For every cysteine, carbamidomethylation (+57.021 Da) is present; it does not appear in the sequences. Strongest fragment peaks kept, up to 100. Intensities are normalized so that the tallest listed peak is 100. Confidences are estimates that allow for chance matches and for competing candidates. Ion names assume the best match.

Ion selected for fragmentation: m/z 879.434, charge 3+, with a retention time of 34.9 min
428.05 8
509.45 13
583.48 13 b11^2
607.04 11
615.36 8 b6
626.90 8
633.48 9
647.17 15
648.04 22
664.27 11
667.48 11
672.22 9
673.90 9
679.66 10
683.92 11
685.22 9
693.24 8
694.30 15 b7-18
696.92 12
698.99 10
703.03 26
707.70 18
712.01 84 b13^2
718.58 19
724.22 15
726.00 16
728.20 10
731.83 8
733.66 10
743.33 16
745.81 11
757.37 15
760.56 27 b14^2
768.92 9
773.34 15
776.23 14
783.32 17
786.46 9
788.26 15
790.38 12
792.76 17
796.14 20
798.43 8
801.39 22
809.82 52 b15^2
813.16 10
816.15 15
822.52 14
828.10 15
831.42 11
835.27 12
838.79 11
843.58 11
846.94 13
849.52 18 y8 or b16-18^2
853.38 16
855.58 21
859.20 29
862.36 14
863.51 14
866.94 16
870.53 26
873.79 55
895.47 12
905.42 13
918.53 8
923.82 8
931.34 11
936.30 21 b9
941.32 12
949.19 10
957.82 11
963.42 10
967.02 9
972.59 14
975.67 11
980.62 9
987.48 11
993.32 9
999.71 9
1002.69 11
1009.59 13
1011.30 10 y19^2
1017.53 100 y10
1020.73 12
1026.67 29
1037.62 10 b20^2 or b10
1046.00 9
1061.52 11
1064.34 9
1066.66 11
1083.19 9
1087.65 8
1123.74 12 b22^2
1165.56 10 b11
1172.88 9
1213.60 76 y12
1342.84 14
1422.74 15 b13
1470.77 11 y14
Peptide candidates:
1. NASSRVPSHTQQQ(deam)PVPAEASATSQR as its M+1 isotope, low, 50%
2. N(deam)ASSRVPSHTQQQPVPAEASATSQR as its M+1 isotope, very low, 25%
3. NASSRVPSHTQQ(deam)QPVPAEASATSQR as its M+1 isotope, very low, 15%
4. none of these, very low, 10%
Protein match: Sorbin and SH3 domain-containing protein 2 isoform X1 (SORBS2, A0ABM5GIG9)
Protein's organism: Pogona vitticeps
Neutral mass: 2635.280 Da (M+1 peak)

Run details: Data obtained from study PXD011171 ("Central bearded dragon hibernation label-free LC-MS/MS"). The sample was taken from Pogona vitticeps. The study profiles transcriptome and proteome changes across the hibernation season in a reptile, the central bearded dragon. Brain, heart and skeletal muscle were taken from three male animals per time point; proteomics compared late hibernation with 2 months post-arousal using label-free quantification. The proteins underwent trypsin digestion. Spectrometer: Orbitrap Fusion Lumos. Fragment masses are of low resolution, good to about 0.5 m/z.